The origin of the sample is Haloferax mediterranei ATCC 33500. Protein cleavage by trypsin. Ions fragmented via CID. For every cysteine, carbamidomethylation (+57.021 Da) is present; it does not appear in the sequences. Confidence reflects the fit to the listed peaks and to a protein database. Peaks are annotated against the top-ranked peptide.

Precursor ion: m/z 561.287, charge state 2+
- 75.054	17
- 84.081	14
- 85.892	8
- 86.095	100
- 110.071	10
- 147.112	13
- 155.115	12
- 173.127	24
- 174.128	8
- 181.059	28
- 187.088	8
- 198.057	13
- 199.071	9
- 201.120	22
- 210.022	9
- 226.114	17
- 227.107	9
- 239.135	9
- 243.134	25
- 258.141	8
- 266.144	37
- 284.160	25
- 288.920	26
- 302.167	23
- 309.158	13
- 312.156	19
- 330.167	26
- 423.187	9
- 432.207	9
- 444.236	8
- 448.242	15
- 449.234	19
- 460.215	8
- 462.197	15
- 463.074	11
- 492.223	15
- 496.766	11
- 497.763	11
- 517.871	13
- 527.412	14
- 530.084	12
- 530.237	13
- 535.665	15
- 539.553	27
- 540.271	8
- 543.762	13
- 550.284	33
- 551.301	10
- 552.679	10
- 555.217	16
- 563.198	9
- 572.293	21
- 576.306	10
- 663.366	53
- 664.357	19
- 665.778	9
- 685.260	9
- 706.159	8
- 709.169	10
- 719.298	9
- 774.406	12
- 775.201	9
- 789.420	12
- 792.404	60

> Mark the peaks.
147.112 y1 +K; 449.234 y4 +SSQ; 550.284 y5 +T; 663.366 y6 +L; 792.404 y7 +E; 496.766 y9++ +SI; 330.167 b3 +(+42.01)-SSI; 572.293 b5 +EL; 258.141 y2-NH3; 432.207 y4-NH3; 774.406 y7-H2O; 199.071 b2-H2O; 312.156 b3-H2O; 302.167 a3; 84.081 immonium K-NH3; 86.095 immonium L/I

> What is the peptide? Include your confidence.
1. (+42.01)-SSIELTSSQK | very strong, 99%

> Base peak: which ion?
Ion: immonium L/I. m/z: 86.095. Corresponds to the immonium ion of leucine or isoleucine.